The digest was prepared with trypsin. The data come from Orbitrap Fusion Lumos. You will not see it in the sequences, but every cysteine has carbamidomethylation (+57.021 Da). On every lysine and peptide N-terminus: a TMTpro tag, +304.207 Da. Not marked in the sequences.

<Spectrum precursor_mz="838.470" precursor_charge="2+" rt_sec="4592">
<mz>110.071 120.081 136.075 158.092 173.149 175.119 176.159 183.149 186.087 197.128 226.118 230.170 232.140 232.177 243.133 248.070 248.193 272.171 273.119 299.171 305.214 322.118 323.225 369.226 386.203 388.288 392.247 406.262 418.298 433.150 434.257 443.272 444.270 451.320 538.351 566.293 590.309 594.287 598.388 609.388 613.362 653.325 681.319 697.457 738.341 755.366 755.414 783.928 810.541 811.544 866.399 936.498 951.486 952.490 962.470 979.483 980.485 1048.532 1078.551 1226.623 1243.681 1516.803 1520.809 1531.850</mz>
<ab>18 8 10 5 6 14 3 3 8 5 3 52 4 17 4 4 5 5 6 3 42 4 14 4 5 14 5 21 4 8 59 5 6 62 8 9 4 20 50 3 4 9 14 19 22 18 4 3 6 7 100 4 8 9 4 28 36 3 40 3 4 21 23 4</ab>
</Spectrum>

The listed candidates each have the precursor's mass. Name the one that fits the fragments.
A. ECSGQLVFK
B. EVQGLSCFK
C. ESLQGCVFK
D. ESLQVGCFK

A

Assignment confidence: 0.99
Interpreted peaks: [(120.08, "imm(F)"), (158.09, "internal GQ-CO"), (186.09, "internal GQ"), (248.07, "internal CS"), (273.12, "internal SGQ"), (299.17, "internal GQL"), (305.21, "whole tag"), (386.20, "internal SGQL"), (406.26, "a1"), (433.15, "internal CSGQ"), (434.26, "b1"), (451.32, "y1"), (566.29, "a2"), (594.29, "b2"), (598.39, "y2"), (653.33, "a3"), (681.32, "b3"), (697.46, "y3"), (738.34, "b4"), (810.54, "y4"), (866.40, "b5"), (951.49, "a6"), (952.49, "a6 13C"), (979.48, "b6"), (1078.55, "b7")]